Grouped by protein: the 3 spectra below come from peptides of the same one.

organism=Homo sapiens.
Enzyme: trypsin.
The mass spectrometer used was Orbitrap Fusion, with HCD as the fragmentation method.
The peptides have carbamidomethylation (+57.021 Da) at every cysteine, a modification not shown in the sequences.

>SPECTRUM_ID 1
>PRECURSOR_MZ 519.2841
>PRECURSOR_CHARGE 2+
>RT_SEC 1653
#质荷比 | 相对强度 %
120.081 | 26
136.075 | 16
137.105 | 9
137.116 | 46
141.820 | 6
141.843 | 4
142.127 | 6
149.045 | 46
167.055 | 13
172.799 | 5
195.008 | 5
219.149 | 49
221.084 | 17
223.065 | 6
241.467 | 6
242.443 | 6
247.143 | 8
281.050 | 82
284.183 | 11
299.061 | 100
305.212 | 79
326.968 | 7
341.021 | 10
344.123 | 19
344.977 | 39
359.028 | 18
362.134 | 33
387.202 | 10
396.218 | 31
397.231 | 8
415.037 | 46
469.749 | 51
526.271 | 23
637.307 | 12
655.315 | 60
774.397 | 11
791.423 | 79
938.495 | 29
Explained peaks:
y3 +NQK[Label:13C(6)15N(2)] 397.231
y4 +E 526.271
y5 +E 655.315
y6 +K[Label:13C(6)15N(2)] 791.423
y6²⁺ 396.218
y7 +F 938.495
y7²⁺ 469.749
b2 +VF 247.143
y1-H2O 137.116
y5-H2O 637.307
y6-NH3 774.397
a2 219.149
immonium F 120.081
Likeliest peptide: VFK[Label:13C(6)15N(2)]EENQK[Label:13C(6)15N(2)]
Match confidence: 99%

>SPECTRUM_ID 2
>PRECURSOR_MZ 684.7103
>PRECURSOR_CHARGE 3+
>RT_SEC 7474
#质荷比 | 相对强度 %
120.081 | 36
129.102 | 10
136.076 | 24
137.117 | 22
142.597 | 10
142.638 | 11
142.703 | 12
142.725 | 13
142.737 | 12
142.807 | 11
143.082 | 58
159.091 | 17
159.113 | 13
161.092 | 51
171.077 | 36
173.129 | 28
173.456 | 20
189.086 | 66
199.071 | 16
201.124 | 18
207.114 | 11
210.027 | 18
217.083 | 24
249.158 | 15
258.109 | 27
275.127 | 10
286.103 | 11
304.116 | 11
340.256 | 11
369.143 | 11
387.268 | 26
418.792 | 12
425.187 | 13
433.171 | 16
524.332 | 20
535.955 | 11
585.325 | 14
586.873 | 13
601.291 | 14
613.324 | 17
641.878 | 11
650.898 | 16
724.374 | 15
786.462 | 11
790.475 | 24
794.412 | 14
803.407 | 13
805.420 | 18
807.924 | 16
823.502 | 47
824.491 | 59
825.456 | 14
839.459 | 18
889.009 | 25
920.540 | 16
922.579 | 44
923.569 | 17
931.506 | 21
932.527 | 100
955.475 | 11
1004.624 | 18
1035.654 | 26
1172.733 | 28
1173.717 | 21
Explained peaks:
y3 +HVK[Label:2H(4)] 387.268
y4 +H 524.332
y7 +SLV 823.502
y8 +V 922.579
y9 +I 1035.654
y10 +H 1172.733
y10²⁺ 586.873
y11²⁺ +Q 650.898
y14²⁺ +SFI 824.491
y15²⁺ +E 889.009
y16²⁺ +S 932.527
b2 +ST 189.086
y11-H2O²⁺ 641.878
b2-H2O 171.077
b3-H2O 258.109
a2 161.092
internal-SL-CO 173.129
internal-SE-H2O 199.071
internal-SL 201.124
internal-SE 217.083
internal-HH 275.127
internal-SES-H2O 286.103
internal-SES 304.116
immonium F 120.081
Likeliest peptide: STSESFIQHIVSLVHHVK[Label:2H(4)]
Match confidence: 99%

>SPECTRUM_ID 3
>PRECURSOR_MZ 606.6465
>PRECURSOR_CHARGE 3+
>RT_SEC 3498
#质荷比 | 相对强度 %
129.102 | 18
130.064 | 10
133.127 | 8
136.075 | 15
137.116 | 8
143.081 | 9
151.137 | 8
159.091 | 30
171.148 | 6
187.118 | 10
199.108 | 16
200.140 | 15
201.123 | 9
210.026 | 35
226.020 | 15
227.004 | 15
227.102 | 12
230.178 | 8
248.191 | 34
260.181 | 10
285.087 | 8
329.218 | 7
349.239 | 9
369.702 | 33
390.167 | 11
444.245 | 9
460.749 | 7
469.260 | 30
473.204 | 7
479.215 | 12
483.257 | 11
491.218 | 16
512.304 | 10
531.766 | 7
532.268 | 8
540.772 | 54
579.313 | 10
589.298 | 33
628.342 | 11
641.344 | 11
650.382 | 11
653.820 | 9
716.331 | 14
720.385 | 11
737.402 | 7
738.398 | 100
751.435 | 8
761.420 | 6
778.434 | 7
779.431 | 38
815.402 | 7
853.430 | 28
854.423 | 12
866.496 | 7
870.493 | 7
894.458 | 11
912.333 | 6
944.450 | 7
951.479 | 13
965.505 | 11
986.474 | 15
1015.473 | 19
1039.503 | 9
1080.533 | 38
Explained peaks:
y1 +K[Label:2H(4)] 151.137
y2 +P 248.191
y3 +T 349.239
y4 +Y 512.304
y5 +E 641.344
y6 +P 738.398
y6²⁺ 369.702
y7 +D 853.430
y8 +W 1039.503
b2 +R[Label:13C(6)]P 260.181
b5 +K[Label:2H(4)]EE 650.382
b6 +E 779.431
b7 +W 965.505
b7²⁺ 483.257
b8 +D 1080.533
b8²⁺ 540.772
b9²⁺ +P 589.298
b10²⁺ +E 653.820
y1-H2O 133.127
y2-H2O 230.178
y6-H2O 720.385
b6-H2O 761.420
b8-H2O²⁺ 531.766
a6 751.435
internal-TP 199.108
internal-PE 227.102
internal-PEY 390.167
immonium Y 136.075
immonium W 159.091
b8-H2O²⁺ isotope 532.268
Likeliest peptide: R[Label:13C(6)]PK[Label:2H(4)]EEEWDPEYTPK[Label:2H(4)]
Match confidence: 99%

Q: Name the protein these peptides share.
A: Bcl-2-associated transcription factor 1 (BCLAF1, Q9NYF8).

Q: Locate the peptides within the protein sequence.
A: STSESFIQHIVSLVHHVK (600-617), VFKEENQK (674-681), RPKEEEWDPEYTPK (829-842).

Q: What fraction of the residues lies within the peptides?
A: 4% (40 of 920 residues).